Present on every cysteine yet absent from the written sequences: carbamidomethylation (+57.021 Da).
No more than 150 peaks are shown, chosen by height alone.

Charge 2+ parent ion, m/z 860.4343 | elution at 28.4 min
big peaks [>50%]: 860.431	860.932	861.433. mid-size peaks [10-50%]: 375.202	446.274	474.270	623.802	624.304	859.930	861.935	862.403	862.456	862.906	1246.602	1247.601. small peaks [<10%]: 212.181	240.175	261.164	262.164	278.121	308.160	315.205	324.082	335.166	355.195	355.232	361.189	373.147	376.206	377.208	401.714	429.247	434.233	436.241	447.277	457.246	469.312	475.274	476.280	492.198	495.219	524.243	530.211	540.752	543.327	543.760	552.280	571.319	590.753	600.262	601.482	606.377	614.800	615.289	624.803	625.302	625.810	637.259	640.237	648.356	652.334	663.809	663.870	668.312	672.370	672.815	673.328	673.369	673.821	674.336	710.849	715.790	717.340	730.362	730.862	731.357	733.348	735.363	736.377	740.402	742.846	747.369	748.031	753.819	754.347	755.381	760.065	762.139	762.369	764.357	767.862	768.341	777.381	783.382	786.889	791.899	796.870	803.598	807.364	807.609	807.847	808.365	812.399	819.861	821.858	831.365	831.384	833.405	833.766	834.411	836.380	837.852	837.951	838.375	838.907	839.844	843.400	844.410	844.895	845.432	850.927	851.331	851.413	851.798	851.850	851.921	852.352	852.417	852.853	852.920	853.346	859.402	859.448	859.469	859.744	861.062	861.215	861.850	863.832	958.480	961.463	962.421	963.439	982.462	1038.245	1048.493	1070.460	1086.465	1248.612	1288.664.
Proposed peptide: LNFVNVDTEDVEVAR
Confidence in the match: 0.30
Measured neutral mass: 1718.854 Da
Fragment annotation:
361.19  int. NFV
375.20  b3
376.21  b3 M+1
377.21  b3 M+2
446.27  a4
447.28  a4 M+1
457.25  b4-NH3
474.27  b4
475.27  b4 M+1
476.28  b4 M+2
614.80  y11-H2O++
615.29  y11-NH3++
623.80  y11++
624.30  y11++ M+1
624.80  y11++ M+2
625.30  y11++ M+3
673.33  y12++
851.41  parent-H2O++
851.92  parent-NH3++
852.42  parent-NH3++ M+1
852.92  parent-NH3++ M+2
860.43  parent++
860.93  parent++ M+1
861.43  parent++ M+2
861.94  parent++ M+3
1246.60  b11
1247.60  b11 M+1
1248.61  b11 M+2

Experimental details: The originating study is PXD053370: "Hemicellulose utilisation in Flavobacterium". The analysed material came from Flavobacterium sp. F52. Sample details: material: whole cells; medium: minimal A medium with glucose. Enzyme: trypsin. Measured on Orbitrap Fusion.